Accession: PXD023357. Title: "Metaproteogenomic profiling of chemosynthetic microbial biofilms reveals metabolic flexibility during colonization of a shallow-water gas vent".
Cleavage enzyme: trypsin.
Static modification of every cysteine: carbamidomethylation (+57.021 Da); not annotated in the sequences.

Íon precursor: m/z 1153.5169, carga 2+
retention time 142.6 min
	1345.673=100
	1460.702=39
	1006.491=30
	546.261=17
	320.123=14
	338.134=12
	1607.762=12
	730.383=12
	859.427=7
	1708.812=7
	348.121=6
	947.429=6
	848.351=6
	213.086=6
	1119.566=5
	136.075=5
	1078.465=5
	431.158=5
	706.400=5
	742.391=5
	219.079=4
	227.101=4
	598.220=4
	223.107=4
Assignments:
m/z 136.075: imm Y
m/z 213.086: DP internal
m/z 219.079: SM internal
m/z 223.107: a2+
m/z 227.101: PE internal
m/z 320.123: b3-H2O+
m/z 338.134: b3+
m/z 348.121: SME internal
m/z 546.261: y4+
m/z 598.220: b5+
m/z 730.383: y6+
m/z 859.427: y7+
m/z 1006.491: y8+
m/z 1119.566: y9+
m/z 1345.673: y11+
m/z 1460.702: y12+
m/z 1607.762: y13+
m/z 1708.812: y14+
Best candidate: SYSMETFDPEIFEAINQER
Conf.: very strong
Modified residues: none
Precursor mass error: -0.7 ppm
Matched intensity: 90%
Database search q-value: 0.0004
Measured neutral mass: 2305.019 Da